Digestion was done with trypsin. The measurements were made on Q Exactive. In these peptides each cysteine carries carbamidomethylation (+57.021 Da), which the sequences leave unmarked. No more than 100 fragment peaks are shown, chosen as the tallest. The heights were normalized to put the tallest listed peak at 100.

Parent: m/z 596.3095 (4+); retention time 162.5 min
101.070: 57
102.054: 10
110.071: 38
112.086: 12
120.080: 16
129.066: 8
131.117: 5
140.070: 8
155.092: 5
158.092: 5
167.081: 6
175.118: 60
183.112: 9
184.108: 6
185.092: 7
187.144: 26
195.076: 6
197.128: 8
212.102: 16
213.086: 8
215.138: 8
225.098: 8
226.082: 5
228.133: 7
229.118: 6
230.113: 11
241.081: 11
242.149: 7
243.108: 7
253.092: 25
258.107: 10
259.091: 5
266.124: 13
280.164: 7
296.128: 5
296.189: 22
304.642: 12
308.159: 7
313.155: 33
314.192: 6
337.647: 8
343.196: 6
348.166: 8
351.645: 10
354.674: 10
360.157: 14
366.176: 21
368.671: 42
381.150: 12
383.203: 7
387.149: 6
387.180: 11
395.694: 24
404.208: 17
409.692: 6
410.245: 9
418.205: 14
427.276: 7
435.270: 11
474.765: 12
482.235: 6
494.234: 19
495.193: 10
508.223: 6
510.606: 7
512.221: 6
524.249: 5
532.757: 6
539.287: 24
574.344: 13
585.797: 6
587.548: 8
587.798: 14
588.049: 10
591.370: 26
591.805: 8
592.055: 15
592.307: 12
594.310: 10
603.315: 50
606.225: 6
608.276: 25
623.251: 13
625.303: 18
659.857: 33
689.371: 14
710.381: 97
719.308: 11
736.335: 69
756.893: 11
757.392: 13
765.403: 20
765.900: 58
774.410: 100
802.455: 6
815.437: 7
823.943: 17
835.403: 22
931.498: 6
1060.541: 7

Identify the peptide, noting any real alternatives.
{"IDHQNQVQTLQEEIDFIRR": "99%"}

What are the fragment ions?
101.070 = imm Q, 102.054 = imm E, 110.071 = imm H, 112.086 = imm R-NH3, 120.080 = imm F, 158.092 = y1-NH3, 175.118 = y1, 187.144 = int(TL-CO), 197.128 = int(TL-H2O), 212.102 = int(QT-H2O), 215.138 = int(TL), 225.098 = int(DH-CO), 228.133 = int(QV), 229.118 = b2, 230.113 = int(QT), 241.081 = int(EE-H2O), 242.149 = int(LQ), 243.108 = int(QN), 253.092 = int(DH), 258.107 = int(QE), 259.091 = int(EE), 266.124 = int(HQ), 296.128 = b5-NH3 2+, 296.189 = y4 2+, 304.642 = b5 2+, 314.192 = y2-NH3, 343.196 = int(QTL), 348.166 = b3-H2O, 360.157 = b6-NH3 2+, 366.176 = b3, 368.671 = b6 2+, 381.150 = int(DHQ), 387.149 = int(QEE), 409.692 = b7-NH3 2+, 410.245 = y6 2+, 418.205 = b7 2+, 427.276 = y3-NH3, 474.765 = y7 2+, 482.235 = b8 2+, 494.234 = b4, 495.193 = int(DHQN), 508.223 = int(HQNQ), 524.249 = b9-NH3 2+, 532.757 = b9 2+, 539.287 = y8 2+, 574.344 = y4-NH3, 591.370 = y4, 591.805 = parent-H2O 4+, 592.055 = parent-NH3 4+, 592.307 = parent-NH3 4+ isotope, 594.310 = y9-H2O 2+, 603.315 = y9 2+, 608.276 = b5, 659.857 = y10 2+, 689.371 = y5-NH3, 710.381 = y11 2+, 719.308 = b6-NH3, 736.335 = b6, 765.403 = y12-H2O 2+, 765.900 = y12-NH3 2+, 774.410 = y12 2+, 802.455 = y6-NH3, 815.437 = y13-NH3 2+, 823.943 = y13 2+, 835.403 = b7, 931.498 = y7-NH3, 1060.541 = y8-NH3

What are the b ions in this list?
b2, b3, b4, b5, b6, b7, b8 and b9.

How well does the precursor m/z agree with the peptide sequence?
m/z calculated: 596.3095. Resulting error: +0.1 ppm.

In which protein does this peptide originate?
Bm3908 (Bm3908, A0A0H5SA23), residues 224 to 242; number of other genes with the same peptide: 1.

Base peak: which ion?
m/z 774.410 is identified as y12 2+, representing the last 12 residues (QTLQEEIDFIRR), charge 2+.